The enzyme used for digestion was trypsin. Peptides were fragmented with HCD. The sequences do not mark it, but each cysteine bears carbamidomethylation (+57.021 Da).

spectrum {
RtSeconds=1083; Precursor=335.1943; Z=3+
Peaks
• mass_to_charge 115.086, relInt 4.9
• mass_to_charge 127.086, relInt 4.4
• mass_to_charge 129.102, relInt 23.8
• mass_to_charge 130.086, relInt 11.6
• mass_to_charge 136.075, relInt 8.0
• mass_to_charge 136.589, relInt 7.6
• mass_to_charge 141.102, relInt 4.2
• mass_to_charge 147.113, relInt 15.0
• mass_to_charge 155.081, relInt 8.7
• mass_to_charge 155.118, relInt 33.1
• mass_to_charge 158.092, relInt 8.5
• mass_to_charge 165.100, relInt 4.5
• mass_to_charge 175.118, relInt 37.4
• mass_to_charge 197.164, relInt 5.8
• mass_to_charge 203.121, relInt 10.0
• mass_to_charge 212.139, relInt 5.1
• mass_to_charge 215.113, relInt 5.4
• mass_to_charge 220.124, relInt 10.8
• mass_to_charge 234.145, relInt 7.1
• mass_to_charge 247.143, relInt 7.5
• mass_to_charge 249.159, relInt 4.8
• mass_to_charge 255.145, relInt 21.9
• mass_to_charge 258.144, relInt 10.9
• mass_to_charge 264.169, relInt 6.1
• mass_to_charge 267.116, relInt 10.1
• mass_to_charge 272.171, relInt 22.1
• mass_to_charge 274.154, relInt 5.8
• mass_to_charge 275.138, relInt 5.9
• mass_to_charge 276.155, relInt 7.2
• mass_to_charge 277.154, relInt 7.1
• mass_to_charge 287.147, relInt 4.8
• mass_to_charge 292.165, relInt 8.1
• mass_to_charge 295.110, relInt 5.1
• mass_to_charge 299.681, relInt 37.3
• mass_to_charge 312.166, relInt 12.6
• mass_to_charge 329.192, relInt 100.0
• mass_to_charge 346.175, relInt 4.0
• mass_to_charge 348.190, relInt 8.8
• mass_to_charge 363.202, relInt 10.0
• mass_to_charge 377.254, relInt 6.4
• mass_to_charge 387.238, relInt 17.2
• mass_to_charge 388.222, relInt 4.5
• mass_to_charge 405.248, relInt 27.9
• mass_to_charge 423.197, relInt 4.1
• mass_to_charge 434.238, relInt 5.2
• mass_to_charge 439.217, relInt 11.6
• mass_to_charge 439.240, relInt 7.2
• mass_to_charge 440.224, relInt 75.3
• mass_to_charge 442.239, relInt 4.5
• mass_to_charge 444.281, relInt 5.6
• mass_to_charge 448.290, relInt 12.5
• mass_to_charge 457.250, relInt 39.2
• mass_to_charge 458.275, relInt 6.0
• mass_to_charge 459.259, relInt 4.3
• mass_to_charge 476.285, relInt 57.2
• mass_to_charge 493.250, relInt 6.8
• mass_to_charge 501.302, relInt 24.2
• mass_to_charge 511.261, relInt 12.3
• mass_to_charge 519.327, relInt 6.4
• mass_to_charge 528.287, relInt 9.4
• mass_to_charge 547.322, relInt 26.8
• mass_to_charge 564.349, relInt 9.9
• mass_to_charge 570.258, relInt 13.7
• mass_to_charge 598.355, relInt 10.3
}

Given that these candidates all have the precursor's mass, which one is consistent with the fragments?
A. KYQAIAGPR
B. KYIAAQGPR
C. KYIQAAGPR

Option B. For the b and y ions, the match counts are 6 for A, 11 for B and 7 for C.

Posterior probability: 99%
Matched peaks:
- 175.118: y1
- 272.171: y2
- 136.589: y2^2
- 329.192: y3
- 165.100: y3^2
- 457.250: y4
- 528.287: y5
- 292.165: b2
- 405.248: b3
- 476.285: b4
- 547.322: b5
- 158.092: y1-17
- 255.145: y2-17
- 312.166: y3-17
- 439.240: y4-18
- 440.224: y4-17
- 511.261: y5-17
- 348.190: y7-17^2
- 274.154: b2-18
- 275.138: b2-17
- 387.238: b3-18
- 388.222: b3-17
- 458.275: b4-18
- 459.259: b4-17
- 264.169: a2
- 377.254: a3
- 448.290: a4
- 519.327: a5
- 127.086: int GP-28
- 155.081: int GP
- 249.159: int YI-28
- 277.154: int YI
- 136.075: Imm-Y